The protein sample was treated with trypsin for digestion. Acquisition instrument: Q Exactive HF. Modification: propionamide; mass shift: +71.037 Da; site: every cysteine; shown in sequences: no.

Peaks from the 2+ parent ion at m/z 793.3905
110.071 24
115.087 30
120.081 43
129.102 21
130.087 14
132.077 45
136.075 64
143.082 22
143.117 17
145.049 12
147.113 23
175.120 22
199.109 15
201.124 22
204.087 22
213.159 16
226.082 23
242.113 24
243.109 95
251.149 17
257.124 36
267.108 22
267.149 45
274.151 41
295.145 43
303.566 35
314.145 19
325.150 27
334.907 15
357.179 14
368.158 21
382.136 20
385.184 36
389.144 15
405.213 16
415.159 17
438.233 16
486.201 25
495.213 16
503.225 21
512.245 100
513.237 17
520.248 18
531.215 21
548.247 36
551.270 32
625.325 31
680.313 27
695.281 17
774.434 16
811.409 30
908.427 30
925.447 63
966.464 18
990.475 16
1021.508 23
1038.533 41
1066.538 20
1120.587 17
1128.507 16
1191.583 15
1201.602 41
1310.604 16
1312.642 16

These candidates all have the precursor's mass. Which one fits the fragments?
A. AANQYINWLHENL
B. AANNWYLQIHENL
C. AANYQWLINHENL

Option A, AANQYINWLHENL. The number of matched b and y ions is 10 for A, 4 for B and 5 for C.

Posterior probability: 0.99
What each peak is:
  110.071 immonium H
  115.087 a2
  136.075 immonium Y
  143.082 b2
  257.124 b3
  314.145 ANQ internal
  357.179 y3-H2O
  368.158 b4-NH3
  385.184 b4
  405.213 QYI internal
  495.213 y4-NH3
  512.245 y4
  520.248 a5
  531.215 b5-NH3
  548.247 b5
  551.270 NWLH internal
  625.325 y5
  811.409 y6
  908.427 y7-NH3
  925.447 y7
  1021.508 y8-NH3
  1038.533 y8
  1201.602 y9
  1312.642 y10-NH3